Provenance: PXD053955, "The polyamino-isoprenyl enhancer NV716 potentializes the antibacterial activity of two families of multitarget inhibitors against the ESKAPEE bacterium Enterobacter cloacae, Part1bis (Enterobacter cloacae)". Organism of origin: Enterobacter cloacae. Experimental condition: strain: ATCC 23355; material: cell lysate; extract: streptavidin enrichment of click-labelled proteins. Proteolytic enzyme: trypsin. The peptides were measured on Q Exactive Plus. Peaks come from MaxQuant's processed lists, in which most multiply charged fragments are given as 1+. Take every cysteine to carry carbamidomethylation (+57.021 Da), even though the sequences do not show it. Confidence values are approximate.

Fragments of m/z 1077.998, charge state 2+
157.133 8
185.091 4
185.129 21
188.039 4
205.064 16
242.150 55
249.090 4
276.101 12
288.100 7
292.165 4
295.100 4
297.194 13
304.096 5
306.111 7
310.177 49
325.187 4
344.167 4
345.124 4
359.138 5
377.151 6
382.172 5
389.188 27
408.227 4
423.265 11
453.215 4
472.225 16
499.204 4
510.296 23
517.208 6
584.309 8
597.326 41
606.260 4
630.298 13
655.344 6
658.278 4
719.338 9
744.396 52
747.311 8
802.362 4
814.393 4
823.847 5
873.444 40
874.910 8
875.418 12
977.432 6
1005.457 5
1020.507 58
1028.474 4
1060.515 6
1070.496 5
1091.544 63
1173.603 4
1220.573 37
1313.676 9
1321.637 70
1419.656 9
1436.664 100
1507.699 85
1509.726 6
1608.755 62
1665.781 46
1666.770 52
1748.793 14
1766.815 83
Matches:
1. LAGM(+15.99)TGTADTEAFEFSSIYK - firm
Molecular formula: C95H143N21O34S; Monoisotopic mass: 2153.9827 Da; Share of listed intensity explained: 85%; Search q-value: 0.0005; Protein: Protein translocase subunit SecA (secA, A0A6S5JML9); Position in protein: 387-406; Species: Enterobacter cloacae; Order not fixed by the main ion series: L1-A2, Y19-K20
Fragment ions: 157.133 = a2; 185.129 = b2; 205.064 = internal GM(+15.99); 242.150 = b3; 249.090 = internal M(+15.99)T; 276.101 = internal AGM(+15.99); 288.100 = internal GM(+15.99)T-H2O; 292.165 = y2-H2O; 306.111 = internal GM(+15.99)T; 310.177 = y2; 325.187 = b4-CH4SO; 377.151 = internal AGM(+15.99)T; 389.188 = b4; 423.265 = y3; 472.225 = b5-H2O; 510.296 = y4; 584.309 = b7-CH4SO; 597.326 = y5; 630.298 = b7-H2O; 655.344 = b8-CH4SO; 719.338 = b8; 744.396 = y6; 873.444 = y7; 874.910 = y16-H2O++; 875.418 = y16-H2O++ isotope; 977.432 = y18-NH3++; 1020.507 = y8; 1091.544 = y9; 1220.573 = y10; 1321.637 = y11; 1436.664 = y12; 1507.699 = y13; 1608.755 = y14; 1665.781 = y15; 1748.793 = y16-H2O; 1766.815 = y16